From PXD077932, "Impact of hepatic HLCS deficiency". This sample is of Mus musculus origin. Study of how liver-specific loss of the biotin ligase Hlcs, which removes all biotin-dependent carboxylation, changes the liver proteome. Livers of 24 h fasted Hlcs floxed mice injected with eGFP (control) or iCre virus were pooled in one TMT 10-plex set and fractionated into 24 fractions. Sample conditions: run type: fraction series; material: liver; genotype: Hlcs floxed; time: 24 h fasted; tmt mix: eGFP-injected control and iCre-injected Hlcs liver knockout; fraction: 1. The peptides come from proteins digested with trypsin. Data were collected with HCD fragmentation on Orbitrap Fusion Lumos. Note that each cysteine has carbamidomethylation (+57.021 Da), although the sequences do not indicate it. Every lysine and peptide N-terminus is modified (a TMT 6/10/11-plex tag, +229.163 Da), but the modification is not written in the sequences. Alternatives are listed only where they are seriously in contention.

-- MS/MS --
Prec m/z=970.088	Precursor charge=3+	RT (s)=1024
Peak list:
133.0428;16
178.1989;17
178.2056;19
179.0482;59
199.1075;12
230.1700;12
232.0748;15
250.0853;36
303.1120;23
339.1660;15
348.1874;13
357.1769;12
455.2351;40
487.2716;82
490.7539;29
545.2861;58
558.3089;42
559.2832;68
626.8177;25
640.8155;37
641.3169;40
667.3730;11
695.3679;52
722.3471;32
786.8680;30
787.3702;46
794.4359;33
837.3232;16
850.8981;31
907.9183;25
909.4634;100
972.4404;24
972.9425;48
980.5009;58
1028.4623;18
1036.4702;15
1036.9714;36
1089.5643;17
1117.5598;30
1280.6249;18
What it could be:
1) AADAHVDAHYYEQNEQPTGTCAAC, probability 99%
Modified residues: only the fixed ones
Bonds covered: 16 of 23
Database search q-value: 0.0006
Observed mass: 2907.242 Da
Peptide ends: one end was not made by the enzyme
Residues the ladder does not order: A1-D3, P17-A22
Annotated peaks: [(133.04, "Imm-C(cam)"), (179.05, "y(1)+"), (199.11, "internal PT"), (230.17, "tag ion"), (232.07, "y(2)-H2O+"), (250.09, "y(2)+"), (303.11, "y(3)-H2O+"), (348.19, "b(5)++"), (357.18, "internal PTGT"), (455.24, "b(7)++"), (487.27, "b(3)+"), (490.75, "b(8)++"), (558.31, "b(4)+"), (559.28, "b(9)++"), (640.82, "b(10)++"), (641.32, "b(10)++ 13C"), (667.37, "a(5)+"), (695.37, "b(5)+"), (722.35, "b(11)++"), (786.87, "b(12)++"), (787.37, "b(12)++ 13C"), (794.44, "b(6)+"), (837.32, "y(8)+"), (850.90, "b(13)++"), (907.92, "b(14)++"), (909.46, "b(7)+"), (972.44, "b(15)++"), (972.94, "b(15)++ 13C"), (980.50, "b(8)+"), (1036.47, "b(16)++"), (1089.56, "a(9)+"), (1117.56, "b(9)+"), (1280.62, "b(10)+")]